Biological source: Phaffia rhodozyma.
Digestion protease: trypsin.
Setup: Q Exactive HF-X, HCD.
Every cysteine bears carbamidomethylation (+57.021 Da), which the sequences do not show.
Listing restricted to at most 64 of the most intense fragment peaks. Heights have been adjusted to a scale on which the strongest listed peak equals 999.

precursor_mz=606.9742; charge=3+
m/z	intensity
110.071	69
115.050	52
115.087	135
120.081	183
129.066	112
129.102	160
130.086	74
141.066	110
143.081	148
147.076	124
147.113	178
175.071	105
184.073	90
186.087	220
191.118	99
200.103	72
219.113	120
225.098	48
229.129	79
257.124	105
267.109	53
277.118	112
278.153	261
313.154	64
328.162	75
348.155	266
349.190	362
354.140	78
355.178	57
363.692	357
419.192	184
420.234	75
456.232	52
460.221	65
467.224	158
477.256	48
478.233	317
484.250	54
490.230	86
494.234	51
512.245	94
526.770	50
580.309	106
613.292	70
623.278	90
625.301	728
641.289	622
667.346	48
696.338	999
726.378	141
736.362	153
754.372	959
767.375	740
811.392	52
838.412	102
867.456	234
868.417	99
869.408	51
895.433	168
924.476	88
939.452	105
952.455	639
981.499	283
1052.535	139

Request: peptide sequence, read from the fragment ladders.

Precursor neutral mass is 1817.901 Da (m/z 606.9742, charge state 3+).

y ladder, read from the C-terminal end, beginning with water plus a proton (19.018):
y1 147.113: +128.095 = K
y2 278.153: +131.040 = M
y3 349.190: +71.037 = A
y4 478.233: +129.043 = E
y5 625.301: +147.068 = F
y6 696.338: +71.037 = A
y7 767.375: +71.037 = A
y8 838.412: +71.037 = A
y9 895.433: +57.021 = G
y10 952.455: +57.022 = G
Between the last y ion and the whole peptide (MH+): 866.45 = residues not identified by this step

For the b series, read from the N-terminus and start from a proton (1.007):
b2 175.071: +174.064 = a mass that would fit S + S
b 512.245: +337.174 = residues not identified by this step
b 641.289: +129.044 = E
b 754.372: +113.083 = L/I
b 867.456: +113.084 = L/I
b 924.476: +57.020 = G
b 981.499: +57.023 = G
b 1052.535: +71.036 = A

The steps fix {174.064}{337.174}ELLGGAAAFEAMK, where a mass stands for residues that they leave open. Read L as L or I.

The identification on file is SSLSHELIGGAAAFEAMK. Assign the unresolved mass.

SS accounts for the 174.064 gap (calc. 174.064).
LSH accounts for the 337.174 gap (calc. 337.175).
The whole peptide comes to 1817.898 Da, against 1817.901 measured.

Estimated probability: 99%
Peak assignments:
147.11: y1
278.15: y2
349.19: y3
478.23: y4
625.30: y5
313.15: y5^2
696.34: y6
767.38: y7
838.41: y8
895.43: y9
952.46: y10
175.07: b2
512.25: b5
641.29: b6
754.37: b7
867.46: b8
924.48: b9
981.50: b10
1052.54: b11
526.77: b11^2
129.10: y1-H2O
130.09: y1-NH3
460.22: y4-H2O
494.23: b5-H2O
623.28: b6-H2O
736.36: b7-H2O
147.08: a2
484.25: a5
613.29: a6
726.38: a7
115.05: internal GG
115.09: internal AA-CO
129.07: internal GA
143.08: internal AA
186.09: internal GGA
191.12: internal AF-CO
200.10: internal GAA
219.11: internal AF
225.10: internal SH
257.12: internal GGAA
267.11: internal HE
277.12: internal FE
348.16: internal AFE
354.14: internal SHE
419.19: internal AAFE
467.22: internal LSHE
110.07: immonium H
120.08: immonium F